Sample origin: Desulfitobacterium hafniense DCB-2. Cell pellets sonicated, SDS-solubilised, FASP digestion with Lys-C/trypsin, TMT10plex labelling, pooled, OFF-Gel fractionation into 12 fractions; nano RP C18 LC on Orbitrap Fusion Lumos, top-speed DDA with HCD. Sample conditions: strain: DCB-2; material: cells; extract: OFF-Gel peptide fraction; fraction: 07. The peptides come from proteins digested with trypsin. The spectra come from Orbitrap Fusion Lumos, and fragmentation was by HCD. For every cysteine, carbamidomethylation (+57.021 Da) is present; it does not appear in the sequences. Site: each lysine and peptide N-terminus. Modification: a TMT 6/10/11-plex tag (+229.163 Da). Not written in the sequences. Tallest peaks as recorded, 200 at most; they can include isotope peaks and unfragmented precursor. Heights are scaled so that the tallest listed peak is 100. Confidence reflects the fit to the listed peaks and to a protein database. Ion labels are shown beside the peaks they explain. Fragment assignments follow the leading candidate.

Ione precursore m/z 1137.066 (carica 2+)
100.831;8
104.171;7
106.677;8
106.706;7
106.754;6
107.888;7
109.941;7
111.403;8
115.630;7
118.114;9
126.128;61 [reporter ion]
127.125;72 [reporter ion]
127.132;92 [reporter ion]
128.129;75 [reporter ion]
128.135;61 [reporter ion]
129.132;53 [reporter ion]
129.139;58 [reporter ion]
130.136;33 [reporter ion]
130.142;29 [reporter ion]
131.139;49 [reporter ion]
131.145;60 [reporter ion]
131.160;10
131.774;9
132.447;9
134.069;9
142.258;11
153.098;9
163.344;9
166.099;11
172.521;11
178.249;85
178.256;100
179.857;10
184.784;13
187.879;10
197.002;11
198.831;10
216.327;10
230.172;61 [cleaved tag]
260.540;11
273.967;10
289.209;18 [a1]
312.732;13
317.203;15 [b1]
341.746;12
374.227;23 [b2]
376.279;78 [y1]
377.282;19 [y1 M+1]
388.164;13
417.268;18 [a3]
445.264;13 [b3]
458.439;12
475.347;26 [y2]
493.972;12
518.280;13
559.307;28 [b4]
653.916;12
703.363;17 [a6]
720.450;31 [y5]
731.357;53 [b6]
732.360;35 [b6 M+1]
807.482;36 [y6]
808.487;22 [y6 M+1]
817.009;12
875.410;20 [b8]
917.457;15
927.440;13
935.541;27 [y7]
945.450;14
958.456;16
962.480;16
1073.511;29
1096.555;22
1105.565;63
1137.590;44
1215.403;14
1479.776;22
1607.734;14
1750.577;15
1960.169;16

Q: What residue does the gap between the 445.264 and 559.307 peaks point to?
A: The difference is 114.043, which corresponds to asparagine (N), residue mass 114.043.

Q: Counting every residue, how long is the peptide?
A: 19 amino acid residues.

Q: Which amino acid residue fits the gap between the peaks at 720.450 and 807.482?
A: Measured gap 87.032 versus residue mass 87.032: a match to serine (S).

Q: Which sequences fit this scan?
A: SGANGDGSM[+15.9949]SQTQSGSTVK (prob. 0.99)

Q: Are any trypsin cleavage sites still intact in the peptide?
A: The peptide contains none.

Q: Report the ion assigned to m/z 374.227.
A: m/z 374.227 represents b2, namely the first 2 residues (SG), charge 1+.

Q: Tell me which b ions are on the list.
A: b1, b2, b3, b4, b6 and b8.